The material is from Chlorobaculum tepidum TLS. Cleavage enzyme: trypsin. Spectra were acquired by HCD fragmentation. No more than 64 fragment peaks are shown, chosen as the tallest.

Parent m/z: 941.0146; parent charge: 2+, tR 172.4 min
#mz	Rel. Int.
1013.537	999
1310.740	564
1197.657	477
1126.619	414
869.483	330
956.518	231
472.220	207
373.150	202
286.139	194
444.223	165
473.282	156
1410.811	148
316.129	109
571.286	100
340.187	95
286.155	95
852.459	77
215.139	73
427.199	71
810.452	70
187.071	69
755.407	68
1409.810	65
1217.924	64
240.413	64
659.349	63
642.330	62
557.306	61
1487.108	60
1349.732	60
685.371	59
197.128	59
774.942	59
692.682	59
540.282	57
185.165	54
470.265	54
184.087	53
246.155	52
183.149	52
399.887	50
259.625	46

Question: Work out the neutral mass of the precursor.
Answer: 1880.015 Da. Working: subtract the proton mass 1.00728 from the m/z, then multiply by 2.

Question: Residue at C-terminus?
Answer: Residue: arginine (R).

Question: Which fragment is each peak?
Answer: 187.071 int GE, 246.155 y2, 286.139 b3, 286.155 int WV, 316.129 int EW, 373.150 int GEW, 444.223 a4, 472.220 b4, 473.282 y4, 571.286 b5, 659.349 y6, 755.407 b7, 852.459 y8-NH3, 869.483 y8, 956.518 y9, 1013.537 y10, 1126.619 y11, 1197.657 y12, 1310.740 y13, 1409.810 y14

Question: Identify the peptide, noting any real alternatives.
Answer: VGEWVLAIGSPLGENLAR (99%)